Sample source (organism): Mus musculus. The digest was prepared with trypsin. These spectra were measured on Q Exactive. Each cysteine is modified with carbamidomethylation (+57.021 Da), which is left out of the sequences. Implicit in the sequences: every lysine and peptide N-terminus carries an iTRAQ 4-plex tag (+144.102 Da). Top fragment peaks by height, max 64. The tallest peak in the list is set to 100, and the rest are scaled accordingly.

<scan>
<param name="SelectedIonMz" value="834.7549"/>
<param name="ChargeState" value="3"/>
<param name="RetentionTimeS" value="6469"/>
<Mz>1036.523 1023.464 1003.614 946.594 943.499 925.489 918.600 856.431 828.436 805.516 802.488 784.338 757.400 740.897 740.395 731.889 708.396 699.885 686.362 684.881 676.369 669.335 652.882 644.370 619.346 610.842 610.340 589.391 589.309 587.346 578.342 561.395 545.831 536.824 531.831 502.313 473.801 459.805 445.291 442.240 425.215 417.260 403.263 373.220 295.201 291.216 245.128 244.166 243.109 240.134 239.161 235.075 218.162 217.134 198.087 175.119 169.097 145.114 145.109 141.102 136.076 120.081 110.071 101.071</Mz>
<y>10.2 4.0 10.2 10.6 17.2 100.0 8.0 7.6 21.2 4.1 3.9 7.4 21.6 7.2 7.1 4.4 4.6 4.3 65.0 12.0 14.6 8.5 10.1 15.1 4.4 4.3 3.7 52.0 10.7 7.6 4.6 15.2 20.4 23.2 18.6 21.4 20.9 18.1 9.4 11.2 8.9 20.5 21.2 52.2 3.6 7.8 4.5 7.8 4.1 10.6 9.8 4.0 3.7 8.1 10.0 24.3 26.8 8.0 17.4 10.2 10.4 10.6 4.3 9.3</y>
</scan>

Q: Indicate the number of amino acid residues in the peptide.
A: 20 residues in total.

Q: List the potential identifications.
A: TAKPFLGSM[Oxidation]NQPAAPFS[Phospho]PTR - 99%

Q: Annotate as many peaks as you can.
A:
925.49 y9-H3PO4
686.36 y6-H3PO4
373.22 y3
589.39 b3
169.10 int. PA
175.12 y1
536.82 b8-H2O++
757.40 y7-H3PO4
502.31 b7++
828.44 y8-H3PO4
473.80 b6++
417.26 b5++
545.83 b8++
145.11 cleaved tag
561.40 a3
676.37 b10++
442.24 y4-H3PO4
589.31 y5-H3PO4
120.08 imm F
240.13 int. PAA
946.59 b6
141.10 int. PA-CO
1003.61 b7
101.07 imm Q
217.13 int. PF-CO
918.60 a6
784.34 y6
740.90 b11++ isotope
740.40 b11++
245.13 int. PF
731.89 b11-NH3++
619.35 b9++
610.84 b9-H2O++ isotope
243.11 int. NQ
1023.46 y9
235.08 int. SM[Oxidation]
610.34 b9-H2O++
218.16 a1
295.20 b3++

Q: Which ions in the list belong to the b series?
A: b3, b5, b6, b7, b8, b9, b10 and b11.

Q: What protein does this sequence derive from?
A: Synaptopodin-2 (Synpo2, Q91YE8), residues 580 to 599.

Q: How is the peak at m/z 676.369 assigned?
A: m/z 676.369 is due to b10++, that is, the first 10 residues (TAKPFLGSMN), charge 2+.